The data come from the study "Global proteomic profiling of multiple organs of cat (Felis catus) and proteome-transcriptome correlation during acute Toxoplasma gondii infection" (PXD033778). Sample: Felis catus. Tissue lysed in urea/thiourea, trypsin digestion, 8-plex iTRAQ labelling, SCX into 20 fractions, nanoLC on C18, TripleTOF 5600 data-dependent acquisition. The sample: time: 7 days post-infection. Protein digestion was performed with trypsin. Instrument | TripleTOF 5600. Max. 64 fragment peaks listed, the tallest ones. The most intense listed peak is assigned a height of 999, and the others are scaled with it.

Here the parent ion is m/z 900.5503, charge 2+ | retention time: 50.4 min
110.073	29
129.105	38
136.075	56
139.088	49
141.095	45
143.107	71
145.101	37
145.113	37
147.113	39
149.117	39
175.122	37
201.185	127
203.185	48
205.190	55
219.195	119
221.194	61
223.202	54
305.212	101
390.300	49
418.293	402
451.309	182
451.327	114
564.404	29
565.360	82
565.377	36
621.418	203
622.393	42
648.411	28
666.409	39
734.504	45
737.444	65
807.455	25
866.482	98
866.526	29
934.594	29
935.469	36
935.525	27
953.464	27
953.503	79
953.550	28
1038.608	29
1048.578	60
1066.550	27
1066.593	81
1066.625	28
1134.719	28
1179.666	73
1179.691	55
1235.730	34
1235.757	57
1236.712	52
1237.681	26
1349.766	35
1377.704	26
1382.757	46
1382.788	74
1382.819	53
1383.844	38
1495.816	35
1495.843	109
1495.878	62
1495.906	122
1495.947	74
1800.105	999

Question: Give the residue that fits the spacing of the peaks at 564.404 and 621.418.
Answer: Observed 57.014, residue mass 57.021, matched to glycine (G).

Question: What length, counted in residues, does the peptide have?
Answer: 11 residues in total.

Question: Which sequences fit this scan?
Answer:
* [+304.2054]-LFTAESLIGLK[+304.2054] (secure, 99%)

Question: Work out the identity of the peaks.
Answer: 305.21: whole tag, 390.30: a1, 418.29: b1, 451.33: y1, 564.40: y2, 565.36: b2, 621.42: y3, 648.41: b3-H2O, 666.41: b3, 734.50: y4, 737.44: b4, 866.48: b5, 935.53: b6-H2O, 1038.61: a7, 1048.58: b7-H2O, 1066.59: b7, 1134.72: y8, 1179.69: b8, 1235.76: y9, 1236.71: b9, 1382.82: y10, 1800.11: precursor

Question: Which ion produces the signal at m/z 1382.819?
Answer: The annotation at m/z 1382.819 is y10, which stands for the last 10 residues (FTAESLIGLK), charge 1+.

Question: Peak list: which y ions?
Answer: y1, y2, y3, y4, y8, y9 and y10.